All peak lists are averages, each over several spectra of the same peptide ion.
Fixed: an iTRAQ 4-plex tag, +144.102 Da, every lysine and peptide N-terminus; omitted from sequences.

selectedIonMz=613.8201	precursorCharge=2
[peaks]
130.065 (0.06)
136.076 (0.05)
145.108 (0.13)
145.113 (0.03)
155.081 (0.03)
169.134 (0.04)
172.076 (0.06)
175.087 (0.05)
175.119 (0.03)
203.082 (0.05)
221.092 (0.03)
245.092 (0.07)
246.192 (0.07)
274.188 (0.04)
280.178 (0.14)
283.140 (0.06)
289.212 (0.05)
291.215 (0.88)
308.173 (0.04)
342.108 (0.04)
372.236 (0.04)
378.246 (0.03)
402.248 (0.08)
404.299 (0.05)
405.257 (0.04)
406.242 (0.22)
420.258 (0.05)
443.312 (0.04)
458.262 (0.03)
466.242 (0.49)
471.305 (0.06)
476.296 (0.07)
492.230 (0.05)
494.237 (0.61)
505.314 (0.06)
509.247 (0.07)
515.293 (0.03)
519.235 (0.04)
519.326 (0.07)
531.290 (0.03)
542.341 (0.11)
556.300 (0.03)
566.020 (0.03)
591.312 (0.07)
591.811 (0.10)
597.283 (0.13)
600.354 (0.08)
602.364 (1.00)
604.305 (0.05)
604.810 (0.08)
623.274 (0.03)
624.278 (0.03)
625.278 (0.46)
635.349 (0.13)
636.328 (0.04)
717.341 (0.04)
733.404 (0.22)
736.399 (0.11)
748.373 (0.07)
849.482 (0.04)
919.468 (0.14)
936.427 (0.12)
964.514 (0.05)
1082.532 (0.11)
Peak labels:
m/z 291.215: y1
m/z 406.242: y2
m/z 505.314: y3
m/z 602.364: y4
m/z 733.404: y5
m/z 919.468: y7
m/z 308.173: b1
m/z 494.237: b3
m/z 625.278: b4
m/z 936.427: b7
m/z 274.188: y1-17
m/z 280.178: a1
m/z 466.242: a3
m/z 597.283: a4
m/z 604.810: precursor-18^2+
m/z 136.076: imm Y
m/z 145.108: tag ion
Possible peptides:
- YGEMPVDK (near certain)
Explained intensity: 65%; Bond coverage: 6 of 7; Order not fixed by the main ion series: G2-E3

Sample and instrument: Sampled organism(s): Plasmodium falciparum. Fragmentation used: HCD.